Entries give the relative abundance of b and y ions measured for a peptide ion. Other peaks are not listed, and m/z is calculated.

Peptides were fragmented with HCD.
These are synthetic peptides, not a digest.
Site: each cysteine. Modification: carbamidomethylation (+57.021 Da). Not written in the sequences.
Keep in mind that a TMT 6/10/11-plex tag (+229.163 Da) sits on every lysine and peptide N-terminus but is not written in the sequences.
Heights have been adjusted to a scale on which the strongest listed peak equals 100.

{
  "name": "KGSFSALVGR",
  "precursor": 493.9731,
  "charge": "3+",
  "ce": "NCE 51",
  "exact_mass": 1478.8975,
  "peak_mz": [175.1190,232.1404,294.2177,322.7284,331.2088,366.2444,439.7787,444.2929,483.2946,515.3300,518.8132,575.3552,587.4281,602.3621,731.4816,749.4304,836.4625,893.4839,965.5820,1036.6191],
  "I": [100,30,6,12,18,50,53,15,79,16,9,3,6,15,5,6,8,13,9,3],
  "assignment": ["y1","y2","b1++","b2++","y3","b3++","b4++","y4","b5++","y5","b6++","b7++","b1","y6","b3","y7","y8","y9","b5","b6"]
}

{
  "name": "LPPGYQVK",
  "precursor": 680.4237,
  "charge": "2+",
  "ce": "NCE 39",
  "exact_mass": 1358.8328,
  "peak_mz": [343.2543,376.2757,440.3070,460.7738,475.3441,509.3002,594.3813,603.4027,757.4446,766.4661,823.4875,885.5032,920.5403,1017.5930],
  "I": [79,100,8,18,73,25,4,38,2,23,50,2,56,51],
  "assignment": ["b1","y1","b2","y6++","y2","y7++","b4","y3","b5","y4","y5","b6","y6","y7"]
}

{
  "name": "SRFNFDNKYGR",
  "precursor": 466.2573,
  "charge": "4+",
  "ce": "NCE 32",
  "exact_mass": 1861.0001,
  "peak_mz": [175.1190,232.1404,237.1553,367.7110,376.7345,395.2037,433.7559,441.2452,489.9418,491.2694,498.7587,544.2963,555.7802,563.3034,564.8036,620.3718,621.8251,695.3593,996.5101],
  "I": [29,10,17,7,12,17,100,5,57,52,95,31,14,74,52,7,29,26,5],
  "assignment": ["y1","y2","b2++","b4++","y4++","y3","y5++","b5++","b8+++","y6++","b6++","b9+++","b7++","b10+++","y7++","b3","y8++","y9++","b6"]
}

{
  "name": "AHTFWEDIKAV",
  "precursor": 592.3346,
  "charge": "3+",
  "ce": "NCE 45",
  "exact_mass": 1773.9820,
  "peak_mz": [118.0863,189.1234,219.6367,270.1606,301.2073,343.6948,436.7345,438.2662,501.2558,539.3139,546.3813,558.7692,659.4653,669.3688,686.3823,774.4922,872.4617,903.5349,1089.6141,1116.5311],
  "I": [4,3,45,40,64,5,3,100,7,61,44,2,18,6,29,17,3,10,2,2],
  "assignment": ["y1","y2","b2++","b3++","b1","b4++","b5++","b2","b6++","b3","y3","b7++","y4","y9++","b4","y5","b5","y6","y7","b7"]
}

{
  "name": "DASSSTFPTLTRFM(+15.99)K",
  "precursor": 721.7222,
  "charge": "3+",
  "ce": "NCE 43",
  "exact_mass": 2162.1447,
  "peak_mz": [345.1971,376.2757,416.2343,503.2663,523.3112,590.2983,670.3796,677.3303,747.3935,778.3781,925.4465,1123.5469,1236.6310,1337.6786],
  "I": [100,55,33,25,1,19,3,27,7,36,24,4,1,1],
  "assignment": ["b1","y1","b2","b3","y2","b4","y3","b5","b12++","b6","b7","b9","b10","b11"]
}

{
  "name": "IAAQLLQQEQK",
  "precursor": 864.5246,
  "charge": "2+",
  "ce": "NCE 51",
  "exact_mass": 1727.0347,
  "peak_mz": [343.2543,376.2757,414.2914,485.3285,504.3343,613.3871,633.3769,726.4711,839.5552],
  "I": [100,16,99,64,7,47,2,8,2],
  "assignment": ["b1","y1","b2","b3","y2","b4","y3","b5","b6"]
}

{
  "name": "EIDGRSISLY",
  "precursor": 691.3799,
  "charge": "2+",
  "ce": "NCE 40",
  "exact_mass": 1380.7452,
  "peak_mz": [182.0812,295.1652,359.2128,400.7268,444.2429,472.2969,500.7849,544.3009,587.3238,600.8429,644.3453,738.4145,795.4359,800.4464,910.4629,1023.5469],
  "I": [17,11,59,35,14,25,6,20,98,11,16,3,100,2,9,15],
  "assignment": ["y1","y2","b1","b5++","b6++","b2","b7++","b8++","b3","b9++","b4","y6","y7","b5","y8","y9"]
}